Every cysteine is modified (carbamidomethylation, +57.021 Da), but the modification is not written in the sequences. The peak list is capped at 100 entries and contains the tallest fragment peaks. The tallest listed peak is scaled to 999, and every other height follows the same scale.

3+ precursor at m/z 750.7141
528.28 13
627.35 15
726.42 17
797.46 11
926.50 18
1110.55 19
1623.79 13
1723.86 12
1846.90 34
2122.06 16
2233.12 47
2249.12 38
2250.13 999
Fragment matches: [(1110.55, "y10"), (1623.79, "y15"), (528.28, "b5"), (627.35, "b6 +V"), (726.42, "b7 +V"), (797.46, "b8 +A"), (926.50, "b9 +E"), (1846.90, "b17"), (2250.13, "precursor")]
Candidate peptides:
* KADNVVVAEVDADNYKDLGSK [strong, 90%]
Theoretical neutral mass: 2249.1176 Da | Precursor error: +1.3 ppm | Matched intensity: 91% | Backbone bonds with an ion: 7 of 20 | Residues the ladder does not order: K1-V5, V10-D11, A12-D17, L18-K21

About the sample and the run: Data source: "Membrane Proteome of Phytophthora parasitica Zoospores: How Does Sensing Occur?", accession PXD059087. Sample organism: Phytophthora nicotianae. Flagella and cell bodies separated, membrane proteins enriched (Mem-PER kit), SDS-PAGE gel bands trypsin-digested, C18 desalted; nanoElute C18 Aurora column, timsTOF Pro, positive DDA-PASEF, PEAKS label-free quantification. Proteins were digested with trypsin. Instrument = timsTOF Pro.